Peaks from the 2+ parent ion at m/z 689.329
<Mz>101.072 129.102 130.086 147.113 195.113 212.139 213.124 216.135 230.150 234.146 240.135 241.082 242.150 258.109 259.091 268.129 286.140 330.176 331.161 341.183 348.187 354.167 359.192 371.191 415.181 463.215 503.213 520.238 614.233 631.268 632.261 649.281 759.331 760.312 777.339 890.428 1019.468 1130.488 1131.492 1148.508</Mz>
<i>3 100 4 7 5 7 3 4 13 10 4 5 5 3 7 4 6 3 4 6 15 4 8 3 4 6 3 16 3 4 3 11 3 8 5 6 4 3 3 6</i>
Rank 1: TKEELQEGDNSK
Certainty: 99%
Competing matches: n/a
Monoisotopic mass: 1376.6420 Da | Backbone bonds with an ion: 10 of 11 | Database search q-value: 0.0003 | Measured neutral mass: 1376.643 Da
Interpreted peaks: imm(Q) (101.072), y1-H2O (129.102), y1-NH3 (130.086), y1 (147.113), b2-H2O (212.139), b2-NH3 (213.124), y2-H2O (216.135), b2 (230.150), y2 (234.146), EE-H2O internal (241.082), LQ internal (242.150), QE internal (258.109), EE internal (259.091), y3-H2O (330.176), y3-NH3 (331.161), b3-H2O (341.183), y3 (348.187), b3 (359.192), ELQ internal (371.191), y4 (463.215), y5-NH3 (503.213), y5 (520.238), y6-H2O (631.268), y6 (649.281), y7-H2O (759.331), y7-NH3 (760.312), y7 (777.339), y8 (890.428), y9 (1019.468), y10-H2O (1130.488), y10-NH3 (1131.492), y10 (1148.508)

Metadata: Species: Drosophila melanogaster. Conditions of this sample: extract: affinity pull-down. The digest was prepared with trypsin. MS/MS on Q Exactive, fragmentation by HCD.